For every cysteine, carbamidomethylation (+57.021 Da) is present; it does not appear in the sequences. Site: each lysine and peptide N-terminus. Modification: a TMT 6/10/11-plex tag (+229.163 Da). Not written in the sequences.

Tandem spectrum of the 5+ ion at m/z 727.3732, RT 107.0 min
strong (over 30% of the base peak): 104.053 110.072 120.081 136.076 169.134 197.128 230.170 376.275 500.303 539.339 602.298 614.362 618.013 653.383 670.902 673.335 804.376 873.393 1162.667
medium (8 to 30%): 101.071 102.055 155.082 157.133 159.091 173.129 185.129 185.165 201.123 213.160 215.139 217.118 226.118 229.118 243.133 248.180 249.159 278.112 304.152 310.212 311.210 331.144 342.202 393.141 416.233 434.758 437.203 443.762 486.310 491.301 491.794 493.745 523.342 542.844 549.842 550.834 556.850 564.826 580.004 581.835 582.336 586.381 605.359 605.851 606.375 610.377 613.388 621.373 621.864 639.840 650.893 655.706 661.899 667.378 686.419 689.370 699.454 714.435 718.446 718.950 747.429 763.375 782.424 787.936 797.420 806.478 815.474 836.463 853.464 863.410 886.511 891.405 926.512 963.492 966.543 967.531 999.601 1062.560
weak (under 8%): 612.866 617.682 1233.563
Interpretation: GEADAMSLDGGYIYIAGQCGLVPVLAENYK (prob. 90%)
Mods: only the fixed ones
Chemical formula: C156[13C]8H256N36[15N]2O50S2
Calculated monoisotopic mass: 3631.8308 Da
Mass error: -0.3 ppm
Intensity explained: 42%
Bonds covered: 13 of 29
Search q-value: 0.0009
Neutral mass: 3631.830 Da
Peaks accounted for: 101.071 immonium Q, 102.055 immonium E, 104.053 immonium M, 136.076 immonium Y, 230.170 cleaved tag, 278.112 internal GGY, 310.212 internal LVP, 331.144 internal CGL, 376.275 y_1, 393.141 internal DGGY, 416.233 b_2, 539.339 y_2, 581.835 y_8++, 582.336 y_8++ isotope, 602.298 b_4, 653.383 y_3, 673.335 b_5, 782.424 y_4, 804.376 b_6, 853.464 y_5, 863.410 a_7, 873.393 b_7-H2O, 891.405 b_7, 966.543 y_6, 1162.667 y_8, 1233.563 b_11

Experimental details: The sample was prepared from Canis lupus familiaris. Experimental condition: material: cerebrospinal fluid; multiplexed groups: intervertebral disc herniation and healthy control, with pooled internal standard. The proteins underwent trypsin digestion. Instrument: Q Exactive Plus.